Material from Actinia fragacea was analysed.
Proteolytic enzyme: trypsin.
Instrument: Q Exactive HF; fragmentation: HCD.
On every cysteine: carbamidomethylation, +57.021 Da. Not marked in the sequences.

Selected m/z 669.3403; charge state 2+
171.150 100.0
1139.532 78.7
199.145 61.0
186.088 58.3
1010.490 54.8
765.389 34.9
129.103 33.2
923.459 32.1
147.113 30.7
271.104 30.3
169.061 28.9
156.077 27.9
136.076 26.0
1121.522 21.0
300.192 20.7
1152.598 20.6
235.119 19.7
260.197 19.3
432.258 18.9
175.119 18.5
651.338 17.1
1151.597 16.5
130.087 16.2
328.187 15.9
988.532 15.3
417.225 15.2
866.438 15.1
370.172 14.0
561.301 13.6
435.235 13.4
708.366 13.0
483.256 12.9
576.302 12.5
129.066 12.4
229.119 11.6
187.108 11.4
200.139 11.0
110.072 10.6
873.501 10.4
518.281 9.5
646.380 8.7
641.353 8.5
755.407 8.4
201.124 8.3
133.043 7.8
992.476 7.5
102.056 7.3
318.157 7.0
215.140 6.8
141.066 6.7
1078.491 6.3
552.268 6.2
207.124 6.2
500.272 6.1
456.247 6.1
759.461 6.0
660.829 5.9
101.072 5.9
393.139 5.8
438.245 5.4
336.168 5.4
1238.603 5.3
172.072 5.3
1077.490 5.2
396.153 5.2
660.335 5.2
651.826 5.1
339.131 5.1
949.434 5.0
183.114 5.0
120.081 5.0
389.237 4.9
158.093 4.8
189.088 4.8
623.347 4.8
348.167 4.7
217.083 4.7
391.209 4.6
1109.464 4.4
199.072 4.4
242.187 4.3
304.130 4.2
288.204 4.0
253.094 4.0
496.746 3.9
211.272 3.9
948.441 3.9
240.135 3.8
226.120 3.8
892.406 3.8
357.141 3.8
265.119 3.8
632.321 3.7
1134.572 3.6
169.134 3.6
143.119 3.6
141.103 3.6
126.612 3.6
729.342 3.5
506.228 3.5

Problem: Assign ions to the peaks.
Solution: a2 (171.150); y11 (1139.532); b2 (199.145); y10 (1010.490); y7 (765.389); y9 (923.459); y11-H2O (1121.522); a3 (300.192); y4 (432.258); y1 (175.119); b3 (328.187); y8 (866.438); y5 (561.301); y6 (708.366); internal VE (229.119); internal TV (201.124); y10-H2O (992.476); imm E (102.056); precursor-NH3++ (660.829); y12 (1238.603); precursor-H2O++ (660.335); internal TV-H2O (183.114); imm F (120.081); y1-NH3 (158.093); internal ES-CO (189.088); internal ES (217.083); internal ES-H2O (199.072); y10-H2O++ (496.746)

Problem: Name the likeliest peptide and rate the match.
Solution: VVESGTGFEGTVR (0.99)

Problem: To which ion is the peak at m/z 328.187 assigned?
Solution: At m/z 328.187 the ion is b3, which denotes the first 3 residues (VVE), charge 1+.

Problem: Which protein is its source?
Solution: Uncharacterized protein LOC116293127 (LOC116293127, A0A6P8HN24, Actinia tenebrosa), residues 87 to 99.

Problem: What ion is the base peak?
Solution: m/z 171.150, ion a2, the first 2 residues (VV), charge 1+, minus CO.